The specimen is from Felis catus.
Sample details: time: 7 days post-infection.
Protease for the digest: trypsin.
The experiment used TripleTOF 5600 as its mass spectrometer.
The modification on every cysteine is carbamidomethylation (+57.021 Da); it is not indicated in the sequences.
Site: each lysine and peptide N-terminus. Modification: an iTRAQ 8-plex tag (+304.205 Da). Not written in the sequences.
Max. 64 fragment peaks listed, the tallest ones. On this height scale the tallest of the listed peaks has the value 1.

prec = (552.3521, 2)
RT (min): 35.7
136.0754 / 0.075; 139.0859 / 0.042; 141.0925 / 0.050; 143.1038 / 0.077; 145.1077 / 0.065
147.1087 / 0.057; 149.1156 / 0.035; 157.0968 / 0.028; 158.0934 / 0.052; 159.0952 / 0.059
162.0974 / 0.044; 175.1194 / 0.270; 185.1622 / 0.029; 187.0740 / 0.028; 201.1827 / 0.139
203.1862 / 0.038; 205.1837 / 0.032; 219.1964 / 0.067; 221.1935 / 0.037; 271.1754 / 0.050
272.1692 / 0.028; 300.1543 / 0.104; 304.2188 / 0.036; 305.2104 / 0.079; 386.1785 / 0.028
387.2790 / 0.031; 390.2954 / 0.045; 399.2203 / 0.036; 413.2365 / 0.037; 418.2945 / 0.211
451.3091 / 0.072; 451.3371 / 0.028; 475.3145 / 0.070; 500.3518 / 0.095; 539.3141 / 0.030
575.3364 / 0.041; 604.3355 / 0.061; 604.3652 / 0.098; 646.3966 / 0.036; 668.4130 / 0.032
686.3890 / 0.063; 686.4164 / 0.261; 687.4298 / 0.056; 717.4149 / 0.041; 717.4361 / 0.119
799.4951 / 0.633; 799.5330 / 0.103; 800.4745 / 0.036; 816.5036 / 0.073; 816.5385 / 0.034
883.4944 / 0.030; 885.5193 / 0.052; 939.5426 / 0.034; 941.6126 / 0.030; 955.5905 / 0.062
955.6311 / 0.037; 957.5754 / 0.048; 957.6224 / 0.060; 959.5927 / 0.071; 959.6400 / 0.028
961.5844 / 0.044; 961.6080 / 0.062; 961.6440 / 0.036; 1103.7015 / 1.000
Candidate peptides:
* IGELVLR, probability 0.99
Theoretical neutral mass: 1102.7017 Da
Precursor error: -10.9 ppm
Bond coverage: 6 of 6
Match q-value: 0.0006
From protein: Deoxyribonuclease-1-like 1 (ATG4B, A0ABI7VST5)
Organism: Felis catus
Observed mass: 1102.690 Da
Stretches of unproven order: none
Annotated peaks: 1103.7015 = p, 175.1194 = y1, 686.4164 = y6, 418.2945 = b1, 717.4361 = b4, 300.1543 = internal GEL, 604.3652 = b3, 500.3518 = y4, 305.2104 = whole tag, 816.5036 = b5, 475.3145 = b2, 158.0934 = y1-NH3, 271.1754 = y2-NH3, 390.2954 = a1, 399.2203 = internal GELV, 668.4130 = y6-H2O, 387.2790 = y3